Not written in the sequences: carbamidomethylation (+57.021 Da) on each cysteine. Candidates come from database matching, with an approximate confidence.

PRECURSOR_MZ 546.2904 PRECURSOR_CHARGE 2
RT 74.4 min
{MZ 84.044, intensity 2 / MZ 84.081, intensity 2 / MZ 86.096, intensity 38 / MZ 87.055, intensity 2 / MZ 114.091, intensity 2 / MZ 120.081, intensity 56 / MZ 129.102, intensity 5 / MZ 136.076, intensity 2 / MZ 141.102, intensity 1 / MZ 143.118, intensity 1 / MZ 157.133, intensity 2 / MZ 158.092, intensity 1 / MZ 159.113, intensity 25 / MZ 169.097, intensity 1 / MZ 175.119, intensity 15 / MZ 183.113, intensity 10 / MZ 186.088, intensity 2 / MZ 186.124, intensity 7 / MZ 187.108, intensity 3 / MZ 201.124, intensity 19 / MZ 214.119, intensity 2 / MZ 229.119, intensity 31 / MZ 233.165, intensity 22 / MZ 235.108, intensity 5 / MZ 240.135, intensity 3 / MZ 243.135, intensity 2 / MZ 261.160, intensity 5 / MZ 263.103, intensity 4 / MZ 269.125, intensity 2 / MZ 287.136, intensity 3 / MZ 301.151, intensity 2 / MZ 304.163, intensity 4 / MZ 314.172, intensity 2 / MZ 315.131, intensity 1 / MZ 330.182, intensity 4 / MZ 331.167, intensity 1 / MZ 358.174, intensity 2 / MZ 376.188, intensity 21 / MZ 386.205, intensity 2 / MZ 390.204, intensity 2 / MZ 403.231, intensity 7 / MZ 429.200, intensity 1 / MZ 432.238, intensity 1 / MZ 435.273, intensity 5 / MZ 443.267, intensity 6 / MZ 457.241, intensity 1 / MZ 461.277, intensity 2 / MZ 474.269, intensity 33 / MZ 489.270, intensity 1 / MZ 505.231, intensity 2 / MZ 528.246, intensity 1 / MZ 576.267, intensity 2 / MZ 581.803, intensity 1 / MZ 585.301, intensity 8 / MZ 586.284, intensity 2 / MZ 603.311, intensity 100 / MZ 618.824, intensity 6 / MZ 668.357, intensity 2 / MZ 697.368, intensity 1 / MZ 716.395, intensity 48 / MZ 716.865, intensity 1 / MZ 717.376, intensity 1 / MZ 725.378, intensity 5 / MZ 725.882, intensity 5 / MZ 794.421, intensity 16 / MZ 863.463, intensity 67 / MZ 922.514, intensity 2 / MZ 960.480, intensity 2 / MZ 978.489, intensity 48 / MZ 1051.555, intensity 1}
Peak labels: y1 +R 175.119; y2 +E 304.163; y3 +V 403.231; y4 +A 474.269; y5 +E 603.311; y6 +I 716.395; y7 +F 863.463; y7++ 432.238; y8 +D 978.489; b2 +ID 229.119; b3 +F 376.188; b4 +I 489.270; y1-NH3 158.092; y2-NH3 287.136; y3-NH3 386.205; y4-NH3 457.241; y5-H2O 585.301; y5-NH3 586.284; y8-H2O 960.480; b3-H2O 358.174; a2 201.124; a4 461.277; int(FI-CO) 233.165; int(DF-CO) 235.108; int(IE) 243.135; int(FI) 261.160; int(DF) 263.103; int(IEA) 314.172; int(FIE) 390.204; int(EAVE) 429.200; int(DFIE) 505.231; imm(E-H2O) 84.044; imm(L/I) 86.096; imm(F) 120.081
Rank 1: IDFIEAVER (near certain, 99%)
Modifications: none; Elemental formula: C49H78N12O16; Theoretical neutral mass: 1090.5659 Da; Mass error: +0.3 ppm; Intensity explained: 80%; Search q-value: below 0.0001; Protein: ATP-dependent zinc metalloprotease FTSH 7 (KIW84_011674, A0A9D5BFK3); Location: 558-566; Species: Pisum sativum; Order not shown by the fragments: none

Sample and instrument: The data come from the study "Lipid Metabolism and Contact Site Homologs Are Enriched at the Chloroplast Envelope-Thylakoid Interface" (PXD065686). The sample was sourced from Lathyrus oleraceus. Conditions of this sample: material: chloroplast membrane fraction; extract: sucrose gradient membrane fraction, in-gel tryptic digest. The proteins were cleaved with trypsin. Data were collected on Orbitrap Eclipse.